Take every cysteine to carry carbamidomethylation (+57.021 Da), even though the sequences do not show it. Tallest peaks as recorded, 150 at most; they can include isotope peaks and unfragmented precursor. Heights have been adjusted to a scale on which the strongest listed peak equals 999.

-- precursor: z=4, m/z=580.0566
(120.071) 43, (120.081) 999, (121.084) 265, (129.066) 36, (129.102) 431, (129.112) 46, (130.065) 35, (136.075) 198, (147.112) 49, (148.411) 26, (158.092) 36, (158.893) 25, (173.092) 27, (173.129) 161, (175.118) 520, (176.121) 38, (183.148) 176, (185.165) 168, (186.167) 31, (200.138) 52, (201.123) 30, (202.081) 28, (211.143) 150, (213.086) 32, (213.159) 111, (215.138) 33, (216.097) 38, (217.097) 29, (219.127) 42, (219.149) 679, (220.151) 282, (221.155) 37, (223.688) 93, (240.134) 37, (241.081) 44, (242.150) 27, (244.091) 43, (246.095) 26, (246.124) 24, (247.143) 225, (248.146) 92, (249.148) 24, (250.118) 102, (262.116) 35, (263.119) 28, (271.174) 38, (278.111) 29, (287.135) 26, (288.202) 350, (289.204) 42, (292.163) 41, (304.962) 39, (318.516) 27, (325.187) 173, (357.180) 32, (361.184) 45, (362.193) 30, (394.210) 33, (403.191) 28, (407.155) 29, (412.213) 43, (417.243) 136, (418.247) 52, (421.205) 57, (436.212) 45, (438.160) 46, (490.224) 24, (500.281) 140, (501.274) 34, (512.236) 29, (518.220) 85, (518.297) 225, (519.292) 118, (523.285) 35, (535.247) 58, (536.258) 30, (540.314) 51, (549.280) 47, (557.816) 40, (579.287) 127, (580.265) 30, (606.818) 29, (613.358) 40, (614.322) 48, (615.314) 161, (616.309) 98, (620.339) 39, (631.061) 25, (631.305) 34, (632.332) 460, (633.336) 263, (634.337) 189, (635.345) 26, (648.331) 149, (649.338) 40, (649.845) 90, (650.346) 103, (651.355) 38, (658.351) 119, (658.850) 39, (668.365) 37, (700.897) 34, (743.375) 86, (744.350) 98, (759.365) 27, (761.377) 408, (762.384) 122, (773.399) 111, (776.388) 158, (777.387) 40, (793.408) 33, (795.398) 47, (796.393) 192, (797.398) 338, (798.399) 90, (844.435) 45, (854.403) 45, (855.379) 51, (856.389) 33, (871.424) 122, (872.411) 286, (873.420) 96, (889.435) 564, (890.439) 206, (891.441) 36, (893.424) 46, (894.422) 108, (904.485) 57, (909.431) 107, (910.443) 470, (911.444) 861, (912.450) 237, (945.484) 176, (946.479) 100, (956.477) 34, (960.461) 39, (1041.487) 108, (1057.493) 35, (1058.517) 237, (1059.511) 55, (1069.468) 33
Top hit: KYENIQKPLNSIQENTELR
Probability correct: 99%
Modified residues: none
Elemental formula: C100H165N29O34
Intensity explained: 40%
Backbone bonds with an ion: 16 of 18
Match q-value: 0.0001
Protein match: Kinesin-like protein KIF11 (Kif11, Q6P9P6)
Neutral mass: 2316.197 Da
Order not shown by the fragments: K1-Y2, N10-S11
Labelled peaks: 175.118 = y1; 288.202 = y2; 417.243 = y3; 518.297 = y4; 632.332 = y5; 761.377 = y6; 889.435 = y7; 292.163 = b2; 421.205 = b3; 535.247 = b4; 648.331 = b5; 776.388 = b6; 904.485 = b7; 501.274 = b8²⁺; 557.816 = b9²⁺; 658.351 = b11²⁺; 158.092 = y1-NH3; 271.174 = y2-NH3; 500.281 = y4-H2O; 614.322 = y5-H2O; 615.314 = y5-NH3; 743.375 = y6-H2O; 744.350 = y6-NH3; 871.424 = y7-H2O; 872.411 = y7-NH3; 436.212 = y7-H2O²⁺; 403.191 = b3-H2O; 518.220 = b4-NH3; 631.305 = b5-NH3; 759.365 = b6-NH3; 649.845 = b11-NH3²⁺; 620.339 = a5; 325.187 = internal PLN; 407.155 = internal YEN; 129.112 = immonium R; 136.075 = immonium Y; 176.121 = y1 M+1; 289.204 = y2 M+1; 418.247 = y3 M+1; 633.336 = y5 M+1; 634.337 = y5 M+2; 635.345 = y5 M+3; 649.338 = b5 M+1; 650.346 = b11-NH3²⁺ M+1; 658.850 = b11²⁺ M+1; 762.384 = y6 M+1; 777.387 = b6 M+1; 873.420 = y7-NH3 M+1; 890.439 = y7 M+1; 891.441 = y7 M+2

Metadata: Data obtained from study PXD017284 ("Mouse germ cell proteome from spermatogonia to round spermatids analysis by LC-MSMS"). Sample origin: Mus musculus. Experimental condition: material: male germ cells; fraction: fraction 3. Protein cleavage by trypsin. MS/MS on Q Exactive HF, fragmentation by HCD.